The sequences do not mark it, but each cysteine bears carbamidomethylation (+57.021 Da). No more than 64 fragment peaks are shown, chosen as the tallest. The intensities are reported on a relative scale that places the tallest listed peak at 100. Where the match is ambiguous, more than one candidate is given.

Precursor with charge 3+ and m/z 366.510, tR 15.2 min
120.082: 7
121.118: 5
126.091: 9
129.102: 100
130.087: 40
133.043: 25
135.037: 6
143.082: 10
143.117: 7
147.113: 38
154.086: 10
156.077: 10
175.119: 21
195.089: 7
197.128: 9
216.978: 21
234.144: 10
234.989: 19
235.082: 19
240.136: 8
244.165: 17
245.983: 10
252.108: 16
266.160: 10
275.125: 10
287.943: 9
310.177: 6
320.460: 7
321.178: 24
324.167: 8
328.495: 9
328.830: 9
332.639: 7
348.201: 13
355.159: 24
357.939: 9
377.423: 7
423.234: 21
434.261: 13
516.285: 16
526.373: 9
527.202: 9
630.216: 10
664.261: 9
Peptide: NHSMGHISSK 0.99
Modified residues: none | Chemical formula: C44H72N16O15S | Share of listed intensity explained: 46% | Cleavages seen: 7 of 9 | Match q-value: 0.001 | Organism: Homo sapiens | Observed mass: 1096.508 Da
Fragment annotation: 129.102 = y1-H2O | 130.087 = y1-NH3 | 147.113 = y1 | 234.144 = y2 | 235.082 = b2-NH3 | 252.108 = b2 | 321.178 = y3 | 328.495 = y9³⁺ | 328.830 = y9³⁺ iso1 | 332.639 = b6²⁺ | 434.261 = y4 | 527.202 = b5 | 664.261 = b6

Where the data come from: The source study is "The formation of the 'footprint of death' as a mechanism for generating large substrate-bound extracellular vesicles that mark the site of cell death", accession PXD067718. Biological source: Homo sapiens. Sample details: strain: A431; treatment: BH3-mimetic cocktail (ABT-737 plus S63845); dose: 2.5 µM ABT-737, 0.5 µM S63845. Protease: trypsin. Note that the data were acquired on Orbitrap Eclipse with HCD fragmentation.